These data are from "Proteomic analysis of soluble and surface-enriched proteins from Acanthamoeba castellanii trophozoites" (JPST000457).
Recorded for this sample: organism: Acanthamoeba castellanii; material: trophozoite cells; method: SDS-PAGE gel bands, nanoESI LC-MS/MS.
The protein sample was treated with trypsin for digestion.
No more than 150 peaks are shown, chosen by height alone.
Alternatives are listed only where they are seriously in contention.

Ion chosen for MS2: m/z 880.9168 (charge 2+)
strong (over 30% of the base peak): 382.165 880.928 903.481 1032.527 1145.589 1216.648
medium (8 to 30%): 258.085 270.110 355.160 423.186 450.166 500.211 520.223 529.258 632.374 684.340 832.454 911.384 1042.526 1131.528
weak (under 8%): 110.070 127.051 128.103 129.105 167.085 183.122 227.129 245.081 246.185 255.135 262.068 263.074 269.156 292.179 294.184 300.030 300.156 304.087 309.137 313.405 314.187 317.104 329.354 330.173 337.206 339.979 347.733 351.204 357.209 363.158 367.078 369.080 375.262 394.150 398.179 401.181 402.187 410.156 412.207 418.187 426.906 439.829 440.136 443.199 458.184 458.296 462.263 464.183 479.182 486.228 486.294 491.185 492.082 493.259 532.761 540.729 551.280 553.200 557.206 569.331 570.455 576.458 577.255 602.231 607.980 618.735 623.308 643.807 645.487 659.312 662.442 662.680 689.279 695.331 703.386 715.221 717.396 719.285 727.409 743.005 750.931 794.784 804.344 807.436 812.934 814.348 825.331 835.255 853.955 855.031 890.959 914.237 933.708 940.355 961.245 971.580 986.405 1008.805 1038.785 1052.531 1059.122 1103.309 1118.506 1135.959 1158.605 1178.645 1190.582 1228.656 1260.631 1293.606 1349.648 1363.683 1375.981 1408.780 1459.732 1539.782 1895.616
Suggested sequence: GPDGMSALEAAEKD[Methyl]EVK (toss-up) / GPDGMSALEAAEK[Methyl]DEVK (long shot) / GPDGMSALEAAEKDE[Methyl]VK (long shot)
The site of the modification is ambiguous.
Annotated peaks (top candidate):
* 246.19 = y2
* 632.37 = y5
* 832.45 = y7
* 903.48 = y8
* 1032.53 = y9
* 1145.59 = y10
* 1216.65 = y11
* 270.11 = b3
* 458.18 = b5
* 129.11 = y1-H2O
* 357.21 = y3-H2O
* 643.81 = y12-NH3^2
* 911.38 = b10-H2O
* 880.93 = precursor^2